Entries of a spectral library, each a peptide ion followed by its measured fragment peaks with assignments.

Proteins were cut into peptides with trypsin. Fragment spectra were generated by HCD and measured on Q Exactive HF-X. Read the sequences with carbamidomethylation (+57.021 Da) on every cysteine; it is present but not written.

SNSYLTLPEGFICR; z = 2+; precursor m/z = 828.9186
-----
569.287 / 100
260.164 / 99
147.078 / 99
551.276 / 90
878.430 / 88 y7
541.292 / 82
318.186 / 53
404.206 / 47
251.106 / 44
403.202 / 43
568.284 / 40
421.213 / 36
550.271 / 34
682.374 / 33
540.288 / 33
1092.566 / 32 y9
523.278 / 32
578.346 / 31
654.379 / 31
664.361 / 29
467.242 / 24
432.274 / 22
120.083 / 22 imm. F
637.352 / 20
404.278 / 20
223.111 / 20
991.515 / 19 y8
524.266 / 19
364.192 / 19
185.167 / 18
465.260 / 17
431.270 / 16
213.162 / 16
353.154 / 15
403.274 / 15
438.190 / 15
136.077 / 14 imm. Y
200.142 / 14
466.241 / 14
577.343 / 13
1205.654 / 13 y10
175.121 / 13 y1
346.181 / 13
130.052 / 13
807.454 / 12
407.233 / 12
289.118 / 12 b3
205.100 / 12
276.105 / 11
271.108 / 11 b3-H2O
202.085 / 11 b2
464.256 / 11
522.275 / 10
437.175 / 10
165.071 / 10
359.124 / 10
434.170 / 10 b4-H2O
456.201 / 9
782.921 / 9
457.232 / 9
506.259 / 9
388.211 / 9
652.331 / 9 y5
636.361 / 9
-----
Confidence in the match: high

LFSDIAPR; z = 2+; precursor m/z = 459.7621
-----
658.360 / 100 y6
120.083 / 70 imm. F
233.168 / 67 a2
456.299 / 43 y4
805.430 / 23 y7
187.147 / 17
261.163 / 15 b2
571.327 / 14 y5
343.213 / 13 y3
255.149 / 12 y2-NH3
704.338 / 12
177.105 / 10
123.028 / 8
272.175 / 7 y2
175.121 / 7 y1
586.376 / 7
371.095 / 6
715.419 / 6
335.070 / 5
370.102 / 5
787.420 / 4 y7-H2O
416.267 / 4
668.343 / 4
205.100 / 4
643.401 / 4
147.115 / 4
515.337 / 4
129.104 / 4
334.084 / 4
300.941 / 3
136.078 / 3
369.099 / 3
333.078 / 3
387.090 / 3
817.420 / 3
260.200 / 3
394.214 / 3 y7-H2O++
249.163 / 3
316.155 / 3 int(SDI)
386.097 / 3
326.186 / 2 y3-NH3
445.144 / 2
235.110 / 2 int(FS)
125.024 / 2
640.348 / 2 y6-H2O
207.116 / 2 int(FS-CO)
391.221 / 2
139.023 / 2
130.088 / 2
216.854 / 2
336.059 / 2
101.073 / 2
215.142 / 2
199.184 / 2
201.126 / 2
350.139 / 1 int(FSD)
530.309 / 1
387.195 / 1 int(SDIA)
158.095 / 1 y1-NH3
419.228 / 1
334.145 / 1
104.054 / 1
173.131 / 1
352.090 / 1
-----
Confidence in the match: high